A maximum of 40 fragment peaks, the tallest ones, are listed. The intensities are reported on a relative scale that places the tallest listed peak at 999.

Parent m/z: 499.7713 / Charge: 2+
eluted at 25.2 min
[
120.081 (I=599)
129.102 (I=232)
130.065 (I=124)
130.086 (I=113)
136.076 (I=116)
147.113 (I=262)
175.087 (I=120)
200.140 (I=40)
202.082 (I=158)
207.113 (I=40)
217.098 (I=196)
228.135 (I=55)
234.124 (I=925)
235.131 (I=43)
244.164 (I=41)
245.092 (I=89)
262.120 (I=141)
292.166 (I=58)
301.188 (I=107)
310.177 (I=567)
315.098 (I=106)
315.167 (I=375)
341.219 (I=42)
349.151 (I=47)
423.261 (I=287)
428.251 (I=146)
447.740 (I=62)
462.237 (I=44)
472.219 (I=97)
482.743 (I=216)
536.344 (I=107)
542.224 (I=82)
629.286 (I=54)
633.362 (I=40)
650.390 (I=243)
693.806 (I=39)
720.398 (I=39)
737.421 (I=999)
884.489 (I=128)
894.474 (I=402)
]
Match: NFSNIIYK [99%]
Formula: C47H71N11O13 | Calculated monoisotopic mass: 997.5233 Da | Precursor error: +4.8 ppm | Share of listed intensity explained: 77% | Neutral mass: 997.528 Da | Order not shown by the fragments: none
Peak assignments: y6 (737.421) | a2 (234.124) | immonium F (120.081) | y2 (310.177) | SNI internal (315.167) | y3 (423.261) | y1 (147.113) | y5 (650.390) | y1-18 (129.102) | SN internal (202.082) | SNII internal (428.251) | b2 (262.120) | y7 (884.489) | immonium Y (136.076) | y1-17 (130.086) | y4 (536.344) | b2-17 (245.092) | y2-18 (292.166) | NI internal (228.135) | b3 (349.151) | FSNI internal (462.237) | NII internal (341.219) | y5-17 (633.362) | NI-28 internal (200.140) | y6-17 (720.398)

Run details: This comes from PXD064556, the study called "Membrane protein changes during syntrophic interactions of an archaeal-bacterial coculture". Species listed for the study: Nitratidesulfovibrio vulgaris str. Hildenborough and Methanococcus maripaludis S2. Sample details: treatment: monoculture; material: whole cells; medium: CCMA medium, anaerobic, 37 °C; time: stationary phase. Digestion of the proteins employed trypsin. Fragment spectra were generated by HCD and measured on Orbitrap Exploris 480.